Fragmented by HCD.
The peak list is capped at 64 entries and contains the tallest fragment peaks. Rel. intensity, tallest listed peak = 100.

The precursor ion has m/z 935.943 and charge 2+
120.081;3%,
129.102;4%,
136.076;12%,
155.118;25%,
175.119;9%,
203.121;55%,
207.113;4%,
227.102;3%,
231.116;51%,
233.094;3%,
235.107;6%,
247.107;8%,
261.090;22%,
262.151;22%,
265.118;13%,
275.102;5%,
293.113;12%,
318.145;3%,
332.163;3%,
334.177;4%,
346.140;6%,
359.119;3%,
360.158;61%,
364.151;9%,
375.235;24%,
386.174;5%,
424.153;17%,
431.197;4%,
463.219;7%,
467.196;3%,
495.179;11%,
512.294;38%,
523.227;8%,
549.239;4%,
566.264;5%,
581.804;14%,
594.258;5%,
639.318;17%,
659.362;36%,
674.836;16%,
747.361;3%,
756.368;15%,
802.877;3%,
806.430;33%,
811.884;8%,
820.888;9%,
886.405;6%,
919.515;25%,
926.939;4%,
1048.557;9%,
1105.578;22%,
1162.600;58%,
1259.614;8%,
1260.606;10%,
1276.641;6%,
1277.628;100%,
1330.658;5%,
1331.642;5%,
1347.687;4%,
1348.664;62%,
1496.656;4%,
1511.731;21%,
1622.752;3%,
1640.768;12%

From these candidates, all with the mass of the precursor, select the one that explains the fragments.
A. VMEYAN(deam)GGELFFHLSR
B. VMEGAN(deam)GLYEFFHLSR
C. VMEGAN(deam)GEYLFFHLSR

Choose A, VMEYAN(deam)GGELFFHLSR. b and y ions with a match: 25 for A, 14 for B and 15 for C.

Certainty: very high, 99%
Identified fragments: imm(F) (120.081); imm(Y) (136.076); y1 (175.119); a2 (203.121); internal YA-CO (207.113); b2 (231.116); internal ME-CO (233.094); internal YA (235.107); internal ME (261.090); y2 (262.151); internal EY-CO (265.118); internal EY-H2O (275.102); internal EY (293.113); a3 (332.163); internal EYA-H2O (346.140); internal N(deam)GGE (359.119); b3 (360.158); internal EYA (364.151); y3 (375.235); internal MEY (424.153); y4 (512.294); b4 (523.227); a5 (566.264); y10 2+ (581.804); b5 (594.258); y11 2+ (639.318); y5 (659.362); y12 2+ (674.836); y13-H2O 2+ (747.361); y13 2+ (756.368); y6 (806.430); y14-H2O 2+ (811.884); y14 2+ (820.888); y15 2+ (886.405); y7 (919.515); parent-H2O 2+ (926.939); y8 (1048.557); y9 (1105.578); y10 (1162.600); y11-H2O (1259.614); y11-NH3 (1260.606); y11 (1277.628); y12-H2O (1330.658); y12-NH3 (1331.642); y12 (1348.664); b13 (1496.656); y13 (1511.731); y14-H2O (1622.752); y14 (1640.768)